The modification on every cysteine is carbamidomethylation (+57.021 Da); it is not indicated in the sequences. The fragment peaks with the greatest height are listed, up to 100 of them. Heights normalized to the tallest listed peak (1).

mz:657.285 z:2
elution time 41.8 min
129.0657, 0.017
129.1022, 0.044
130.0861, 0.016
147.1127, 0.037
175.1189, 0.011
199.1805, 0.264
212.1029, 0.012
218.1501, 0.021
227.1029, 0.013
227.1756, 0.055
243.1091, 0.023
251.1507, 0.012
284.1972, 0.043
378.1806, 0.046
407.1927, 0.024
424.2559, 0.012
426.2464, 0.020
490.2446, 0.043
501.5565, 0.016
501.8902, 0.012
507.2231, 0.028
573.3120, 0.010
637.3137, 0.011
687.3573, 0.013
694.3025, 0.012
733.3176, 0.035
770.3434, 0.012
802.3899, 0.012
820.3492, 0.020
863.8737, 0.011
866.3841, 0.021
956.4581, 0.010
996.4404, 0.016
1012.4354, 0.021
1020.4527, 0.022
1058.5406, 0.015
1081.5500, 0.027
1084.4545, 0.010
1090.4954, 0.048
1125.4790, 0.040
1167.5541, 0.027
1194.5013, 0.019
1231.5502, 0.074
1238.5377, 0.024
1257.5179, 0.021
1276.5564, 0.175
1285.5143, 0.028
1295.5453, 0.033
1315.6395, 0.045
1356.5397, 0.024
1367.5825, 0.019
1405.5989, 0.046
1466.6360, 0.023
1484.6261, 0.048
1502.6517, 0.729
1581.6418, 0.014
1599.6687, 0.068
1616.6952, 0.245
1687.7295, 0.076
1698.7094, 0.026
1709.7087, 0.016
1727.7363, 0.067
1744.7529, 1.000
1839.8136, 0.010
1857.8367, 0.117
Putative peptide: QTAM(+15.99)DNFPAM(+15.99)R
Match probability: 90%
Mods: oxidation on M4 and oxidation on M10; Molecular formula: C53H84N16O19S2; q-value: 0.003; Precursor neutral mass: 1312.555 Da
Peak assignments: y4 (490.2446) | y9-CH4SO (1020.4527) | y7 (866.3841) | y4-CH4SO (426.2464) | y6-CH4SO (687.3573) | b2-H2O (212.1029) | y7-CH4SO (802.3899) | y5 (637.3137) | y1 (175.1189) | y5-CH4SO (573.3120) | y9 (1084.4545)
Probably co-isolated: LIGANPEGENRSPEECAK/3 at m/z 657.65, with y1 (147.1127) | y2 (218.1501) | b2 (227.1756) | b3 (284.1972) | y3 (378.1806) | y4 (507.2231) | y6 (733.3176) | y7 (820.3492) | y9 (1090.4954) | y11 (1276.5564) | y12 (1405.5989) | y13 (1502.6517) | y14 (1616.6952) | y15 (1687.7295) | y16 (1744.7529) | y17 (1857.8367)

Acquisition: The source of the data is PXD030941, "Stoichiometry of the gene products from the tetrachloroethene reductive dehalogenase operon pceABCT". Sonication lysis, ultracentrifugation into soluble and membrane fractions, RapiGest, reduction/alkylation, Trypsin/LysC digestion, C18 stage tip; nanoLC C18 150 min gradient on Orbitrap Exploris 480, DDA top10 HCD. The peptides come from proteins digested with trypsin. The spectra were recorded on Orbitrap Exploris 480.